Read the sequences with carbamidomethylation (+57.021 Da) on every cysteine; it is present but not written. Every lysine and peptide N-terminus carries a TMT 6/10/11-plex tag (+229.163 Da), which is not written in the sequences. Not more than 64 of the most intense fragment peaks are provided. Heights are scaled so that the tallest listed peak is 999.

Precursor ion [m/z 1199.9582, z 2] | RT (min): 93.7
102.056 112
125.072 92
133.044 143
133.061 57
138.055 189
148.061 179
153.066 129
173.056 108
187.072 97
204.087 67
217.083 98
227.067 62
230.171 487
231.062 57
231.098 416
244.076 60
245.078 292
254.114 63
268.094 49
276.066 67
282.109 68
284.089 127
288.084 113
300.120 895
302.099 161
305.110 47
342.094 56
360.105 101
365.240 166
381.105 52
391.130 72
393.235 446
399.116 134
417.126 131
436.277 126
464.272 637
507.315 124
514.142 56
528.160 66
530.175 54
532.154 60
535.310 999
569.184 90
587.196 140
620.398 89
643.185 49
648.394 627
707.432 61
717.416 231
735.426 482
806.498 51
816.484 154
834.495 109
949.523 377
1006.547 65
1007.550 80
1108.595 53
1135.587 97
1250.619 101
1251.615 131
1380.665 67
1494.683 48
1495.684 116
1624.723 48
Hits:
1. YAALSVDGEDEDEGDDCT(ph)E	secure, 99%
Mods: phosphorylation on T18
Chemical formula: C90[13C]4H141N21[15N]O47PS
Monoisotopic mass: 2397.8882 Da
Precursor mass error: +5.7 ppm
Matched intensity: 75%
Bond coverage: 12 of 18
Protein match: Eukaryotic translation initiation factor 4B (Eif4b, Q8BGD9)
Residues: 593-611
Taxon: Mus musculus
Precursor neutral mass: 2397.902 Da
Residues the ladder does not order: E11-D12, E13-T18
Ion assignments:
102.056  imm E
133.044  imm C(cam)
148.061  y1
173.056  int DG
187.072  int GE
217.083  int ED-CO
227.067  int ED-H2O
230.171  cleaved tag
231.062  int DD
231.098  y2-H3PO4
245.078  int ED
276.066  int DC
284.089  int DGE-H2O
288.084  int GDD
302.099  int DGE
342.094  int DED-H2O
360.105  int DED
365.240  a1
391.130  y3-H3PO4
393.235  b1
417.126  int DGED
436.277  a2
464.272  b2
507.315  a3
535.310  b3
620.398  a4
648.394  b4
707.432  a5
717.416  b5-H2O
735.426  b5
806.498  a6
816.484  b6-H2O
834.495  b6
949.523  b7
1006.547  b8
1007.550  b8 M+1
1135.587  b9
1250.619  b10
1251.615  b10 M+1
1494.683  b12

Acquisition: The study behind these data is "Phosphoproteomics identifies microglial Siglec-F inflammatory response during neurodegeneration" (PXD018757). Biological source: Mus musculus. enzyme=trypsin. Ions fragmented via HCD.